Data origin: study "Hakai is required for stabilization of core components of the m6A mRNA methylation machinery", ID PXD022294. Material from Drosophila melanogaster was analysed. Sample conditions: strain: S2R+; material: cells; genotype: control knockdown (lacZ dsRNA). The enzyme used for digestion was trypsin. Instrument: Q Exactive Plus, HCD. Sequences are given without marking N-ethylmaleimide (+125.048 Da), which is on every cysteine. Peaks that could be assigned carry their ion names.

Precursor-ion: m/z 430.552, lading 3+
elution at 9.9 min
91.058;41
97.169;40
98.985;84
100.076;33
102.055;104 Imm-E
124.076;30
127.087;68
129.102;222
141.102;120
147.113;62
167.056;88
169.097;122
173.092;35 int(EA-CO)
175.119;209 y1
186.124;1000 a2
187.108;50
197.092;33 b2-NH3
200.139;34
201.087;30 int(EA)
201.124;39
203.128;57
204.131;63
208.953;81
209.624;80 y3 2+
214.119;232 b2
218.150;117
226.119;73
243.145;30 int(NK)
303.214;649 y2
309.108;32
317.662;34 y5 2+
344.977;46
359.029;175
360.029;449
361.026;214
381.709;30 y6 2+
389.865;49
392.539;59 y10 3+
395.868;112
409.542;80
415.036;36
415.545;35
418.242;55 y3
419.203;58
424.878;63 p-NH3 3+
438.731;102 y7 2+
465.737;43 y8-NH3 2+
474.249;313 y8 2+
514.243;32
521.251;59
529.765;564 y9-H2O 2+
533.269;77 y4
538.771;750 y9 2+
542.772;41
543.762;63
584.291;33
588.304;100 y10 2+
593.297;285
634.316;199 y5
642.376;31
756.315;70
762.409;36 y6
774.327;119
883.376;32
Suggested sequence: NVEANKTDDKR
Match confidence: firm, 99%
Alternative assignments: none found
Molecular formula: C51H88N18O21
Bonds covered: 10 of 10
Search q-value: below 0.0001
Stretches of unproven order: none